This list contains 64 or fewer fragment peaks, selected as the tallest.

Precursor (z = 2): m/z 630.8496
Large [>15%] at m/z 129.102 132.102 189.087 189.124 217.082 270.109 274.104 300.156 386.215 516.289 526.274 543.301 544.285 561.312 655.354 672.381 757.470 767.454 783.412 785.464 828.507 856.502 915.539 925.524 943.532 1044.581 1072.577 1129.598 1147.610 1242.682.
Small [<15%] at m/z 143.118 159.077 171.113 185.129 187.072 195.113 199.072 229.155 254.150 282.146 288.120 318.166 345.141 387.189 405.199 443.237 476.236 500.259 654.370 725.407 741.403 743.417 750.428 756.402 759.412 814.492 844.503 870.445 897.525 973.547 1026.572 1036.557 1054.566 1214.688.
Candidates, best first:
- RTQGTKIASEGL [0.99]
Mods: none; Explained intensity: 75%; Backbone bonds with an ion: 9 of 11; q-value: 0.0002; Protein: Small ribosomal subunit protein eS1 (rps-3A, P48154); Location: 49-60; Organism: Caenorhabditis elegans; Precursor neutral mass: 1259.685 Da; Termini: one end was not made by the enzyme; Order not fixed by the main ion series: R1-Q3
Fragment ions: {"132.10": "y1", "159.08": "internal GT", "171.11": "y2-H2O", "185.13": "internal IA", "187.07": "internal EG", "189.09": "internal SE-CO", "189.12": "y2", "199.07": "internal SE-H2O", "217.08": "internal SE", "270.11": "internal ASE-H2O", "274.10": "internal SEG", "288.12": "internal ASE", "300.16": "y3-H2O", "318.17": "y3", "345.14": "internal ASEG", "386.22": "b3", "387.19": "y4-H2O", "405.20": "y4", "443.24": "b4", "476.24": "y5", "516.29": "a5", "526.27": "b5-H2O", "544.29": "b5", "654.37": "b6-H2O", "655.35": "b6-NH3", "672.38": "b6", "757.47": "a7", "767.45": "b7-H2O", "785.46": "b7", "828.51": "a8", "856.50": "b8", "915.54": "a9", "925.52": "b9-H2O", "943.53": "b9", "1044.58": "a10", "1054.57": "b10-H2O", "1072.58": "b10", "1129.60": "b11"}

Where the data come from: The origin of the sample is Caenorhabditis elegans. Experimental condition: strain: syp-4::ha(ie29); gfp::cosa-1(meIs8); genotype: HA-tagged SYP-4, GFP-tagged COSA-1; material: meiotic nuclei from germline; time: young adult (48 hours after L1); medium: peptone-enriched nematode growth medium with E. coli OP50; treatment: bait: anti-HA antibody (SYP-4::HA); extract: anti-HA immunoprecipitation, in-gel digestion. Enzymatic digestion was performed using chymotrypsin.